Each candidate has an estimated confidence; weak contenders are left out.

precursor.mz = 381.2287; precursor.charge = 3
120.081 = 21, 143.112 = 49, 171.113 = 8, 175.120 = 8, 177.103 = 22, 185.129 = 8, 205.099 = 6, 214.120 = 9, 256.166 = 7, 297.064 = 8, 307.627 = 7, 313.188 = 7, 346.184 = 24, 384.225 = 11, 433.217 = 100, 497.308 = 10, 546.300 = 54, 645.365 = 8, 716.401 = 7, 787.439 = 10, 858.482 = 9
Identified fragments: y4 at 433.22 | y5 at 546.30 | y3 at 346.18 | b6 at 497.31 | y8 at 787.44 | internal AAA at 214.12 | y9 at 858.48 | b2 at 171.11 | internal IA at 185.13 | y1 at 175.12 | y6 at 645.37 | internal AAAV at 313.19 | y7 at 716.40 | internal IAA at 256.17
Rank 1: GLIAAAVLSGNR
Certainty: 99%
Modifications: none
Chemical formula: C49H88N16O15
Error: +2.4 ppm
Explained intensity: 68%
Protein: Aconitate hydratase (acnA, Q57FS8)
Location: 524-535

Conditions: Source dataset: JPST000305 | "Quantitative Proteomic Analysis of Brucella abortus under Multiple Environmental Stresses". Organism(s): Brucella abortus. Recorded for this sample: strain: 104-M; material: cells. The peptides come from proteins digested with trypsin. Instrument for these spectra: Q Exactive.